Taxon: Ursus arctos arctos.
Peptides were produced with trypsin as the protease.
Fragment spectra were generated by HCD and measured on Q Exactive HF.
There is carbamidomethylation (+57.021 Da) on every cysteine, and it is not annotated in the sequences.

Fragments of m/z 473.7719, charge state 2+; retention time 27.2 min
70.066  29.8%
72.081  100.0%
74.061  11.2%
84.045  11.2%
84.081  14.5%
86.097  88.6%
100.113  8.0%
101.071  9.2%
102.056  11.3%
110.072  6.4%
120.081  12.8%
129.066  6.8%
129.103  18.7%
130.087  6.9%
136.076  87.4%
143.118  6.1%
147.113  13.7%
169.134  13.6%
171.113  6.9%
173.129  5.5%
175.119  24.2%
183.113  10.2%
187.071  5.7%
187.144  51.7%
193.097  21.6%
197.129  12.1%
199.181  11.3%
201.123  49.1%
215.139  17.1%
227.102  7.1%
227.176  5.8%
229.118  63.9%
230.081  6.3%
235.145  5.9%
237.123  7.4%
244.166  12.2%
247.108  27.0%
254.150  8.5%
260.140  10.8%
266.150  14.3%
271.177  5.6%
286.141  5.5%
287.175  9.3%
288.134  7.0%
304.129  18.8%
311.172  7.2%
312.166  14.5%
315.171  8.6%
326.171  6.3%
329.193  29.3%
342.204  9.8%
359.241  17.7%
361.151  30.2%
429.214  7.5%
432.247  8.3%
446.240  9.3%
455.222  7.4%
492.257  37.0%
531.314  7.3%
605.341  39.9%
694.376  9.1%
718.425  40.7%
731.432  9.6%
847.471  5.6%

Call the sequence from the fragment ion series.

Precursor neutral mass is 945.529 Da (m/z 473.7719, charge state 2+).

The y series is read from the C-terminus and starts from water plus a proton (19.018):
y1 175.119: +156.101 = R
y3 329.193: +154.074 = possibly G + P
y4 492.257: +163.064 = Y
y5 605.341: +113.084 = L/I
y6 718.425: +113.084 = L/I
y7 847.471: +129.046 = E
How far from the last y ion to MH+? 99.07 = V

b series, reading in from the N-terminus, initial value a proton (1.007):
b2 229.118: +228.111 = possibly D + L/I, or E + V, or M + P
b3 342.204: +113.086 = L/I

Reading, N- to C-terminus: VELLY[154.074 Da]R (unresolved stretches are given as masses). I and L are not distinguished.

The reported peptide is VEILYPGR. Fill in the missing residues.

154.074 = PG (calculated 154.074)
Total: 945.528 Da calculated, 945.529 Da from the precursor.

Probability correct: 0.99
Annotated peaks: 175.12 [y1], 329.19 [y3], 492.26 [y4], 605.34 [y5], 718.43 [y6], 847.47 [y7], 229.12 [b2], 342.20 [b3], 312.17 [y3-NH3], 201.12 [a2], 199.18 [int(IL-CO)], 227.18 [int(IL)], 70.07 [P immonium], 72.08 [V immonium], 84.05 [E-H2O immonium], 86.10 [L/I immonium], 102.06 [E immonium], 136.08 [Y immonium]